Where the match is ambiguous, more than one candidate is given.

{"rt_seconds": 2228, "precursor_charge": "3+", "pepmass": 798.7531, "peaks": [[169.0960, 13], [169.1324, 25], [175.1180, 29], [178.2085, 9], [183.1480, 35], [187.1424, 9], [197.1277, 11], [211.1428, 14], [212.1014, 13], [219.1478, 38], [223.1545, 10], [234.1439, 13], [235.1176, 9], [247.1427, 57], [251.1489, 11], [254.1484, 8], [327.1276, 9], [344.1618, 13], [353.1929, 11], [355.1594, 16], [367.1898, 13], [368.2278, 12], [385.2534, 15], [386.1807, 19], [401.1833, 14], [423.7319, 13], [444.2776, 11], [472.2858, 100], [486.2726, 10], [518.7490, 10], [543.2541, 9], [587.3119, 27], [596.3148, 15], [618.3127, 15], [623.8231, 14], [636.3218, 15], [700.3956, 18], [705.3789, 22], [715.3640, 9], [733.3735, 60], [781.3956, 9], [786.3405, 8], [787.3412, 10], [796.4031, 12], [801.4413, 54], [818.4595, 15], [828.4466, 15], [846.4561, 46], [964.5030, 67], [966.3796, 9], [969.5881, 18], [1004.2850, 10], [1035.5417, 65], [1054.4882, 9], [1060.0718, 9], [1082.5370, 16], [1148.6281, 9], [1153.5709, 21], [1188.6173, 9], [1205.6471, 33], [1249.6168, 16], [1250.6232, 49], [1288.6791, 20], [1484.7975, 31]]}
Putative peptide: PLHTFHIPVM(ox)GLAYTIDSPIR
Certainty: 95%
Modifications: oxidation on M10 | Precursor mass error: -8.0 ppm | Matched intensity: 65% | Protein: Uncharacterized protein (Fjoh_0504, A5FMM2)
Fragment annotation:
* 169.1324 = PV-28 internal
* 175.1180 = y1
* 183.1480 = a2
* 197.1277 = PV internal
* 211.1428 = b2
* 223.1545 = LH-28 internal
* 251.1489 = LH internal
* 344.1618 = PVM(ox) internal
* 367.1898 = b6^2+
* 368.2278 = y3-17
* 385.2534 = y3
* 386.1807 = HTF internal
* 401.1833 = PVM(ox)G internal
* 423.7319 = b7^2+
* 472.2858 = y4
* 587.3119 = y5
* 596.3148 = b5
* 623.8231 = b11^2+
* 700.3956 = y6
* 705.3789 = a6
* 715.3640 = b6-18
* 733.3735 = b6
* 801.4413 = y7
* 818.4595 = a7
* 828.4466 = b7-18
* 846.4561 = b7
* 964.5030 = y8
* 1035.5417 = y9
* 1148.6281 = y10
* 1188.6173 = y11-17
* 1205.6471 = y11
* 1288.6791 = y12-64
* 1484.7975 = y14-64

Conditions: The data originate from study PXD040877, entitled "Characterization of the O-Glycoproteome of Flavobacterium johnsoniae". The sample was sourced from Flavobacterium johnsoniae UW101. Recorded for this sample: strain: UW101; material: soluble fraction; extract: SDS-PAGE gel bands, trypsin digest. Cleavage enzyme: trypsin. Measurements were performed with Orbitrap Fusion Lumos as the instrument.